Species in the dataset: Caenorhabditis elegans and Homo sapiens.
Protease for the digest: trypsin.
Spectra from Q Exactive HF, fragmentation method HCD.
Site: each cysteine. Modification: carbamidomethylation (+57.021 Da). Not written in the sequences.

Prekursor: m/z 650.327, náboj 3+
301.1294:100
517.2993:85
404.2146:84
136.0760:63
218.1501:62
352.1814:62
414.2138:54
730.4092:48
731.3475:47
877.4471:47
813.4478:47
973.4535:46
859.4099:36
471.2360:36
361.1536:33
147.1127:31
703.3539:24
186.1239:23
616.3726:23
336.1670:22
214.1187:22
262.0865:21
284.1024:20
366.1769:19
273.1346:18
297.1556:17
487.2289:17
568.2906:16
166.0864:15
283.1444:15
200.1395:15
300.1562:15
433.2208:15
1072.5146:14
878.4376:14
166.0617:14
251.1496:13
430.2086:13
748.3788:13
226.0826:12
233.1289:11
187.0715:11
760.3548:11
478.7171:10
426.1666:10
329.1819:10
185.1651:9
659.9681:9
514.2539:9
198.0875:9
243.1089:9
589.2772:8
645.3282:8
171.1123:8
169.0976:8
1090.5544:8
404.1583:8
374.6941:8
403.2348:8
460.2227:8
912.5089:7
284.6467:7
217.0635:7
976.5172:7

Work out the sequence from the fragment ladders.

Converting the precursor at m/z 650.327 (3+) to neutral mass gives 1947.959 Da.

Starting from water plus a proton (19.018), the y series reads from the C-terminus:
y1 147.1127: +128.0949 = K
y2 218.1501: +71.0374 = A
y? 404.2146: +186.0645 = a gap that may be W, or A + D, or E + G (this step gives no order)
y? 517.2993: +113.0847 = L/I
y? 616.3726: +99.0733 = V
y? 730.4092: +114.0366 = N
y? 877.4471: +147.0379 = M(+15.99)
y? 976.5172: +99.0701 = V
y? 1090.5544: +114.0372 = N
Step from the last y ion to MH+: 858.41 = a stretch that the mass alone does not identify

Beginning at a proton (1.007), read the b ions from the N-terminus:
b2 301.1294: +300.1221 = a gap that may be H + Y, or N + W (this step gives no order)
b3 414.2138: +113.0844 = L/I
b4 471.2360: +57.0222 = G
b5 568.2906: +97.0546 = P
b6 731.3475: +163.0569 = Y
b7 859.4099: +128.0624 = Q
b8 973.4535: +114.0436 = N
b9 1072.5146: +99.0611 = V

Together the steps give (300.1221 Da)LGPYQNVM[+15.9949]NVL(186.0645 Da)AK, with each open stretch written as its mass. L = Leu or Ile.

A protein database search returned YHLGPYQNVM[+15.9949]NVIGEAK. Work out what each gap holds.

YH accounts for the 300.1221 gap (calc. 300.122).
GE accounts for the 186.0645 gap (calc. 186.064).
Calculated mass 1947.951 Da; observed 1947.959 Da.

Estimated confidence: 0.99
Interpreted peaks: imm Y at 136.08, y1 at 147.11, LG internal at 171.11, NV-CO internal at 186.12, GE internal at 187.07, y2-H2O at 200.14, NV internal at 214.12, y2 at 218.15, QN internal at 243.11, HL internal at 251.15, M[+15.9949]N internal at 262.09, a2 at 273.13, b5 2+ at 284.65, IGE internal at 300.16, b2 at 301.13, y3-H2O at 329.18, NVM[+15.9949] internal at 361.15, b6 2+ at 366.18, y4 at 404.21, b3 at 414.21, b7 2+ at 430.21, VM[+15.9949]NV internal at 460.22, b4 at 471.24, b8-NH3 2+ at 478.72, b8 2+ at 487.23, y5 at 517.30, b5 at 568.29, y6 at 616.37, a6 at 703.35, y7 at 730.41, b6 at 731.35, y8-CH4SO at 813.45, b7 at 859.41, y8 at 877.45, y9-CH4SO at 912.51, b8 at 973.45, y9 at 976.52, b9 at 1072.51, y10 at 1090.55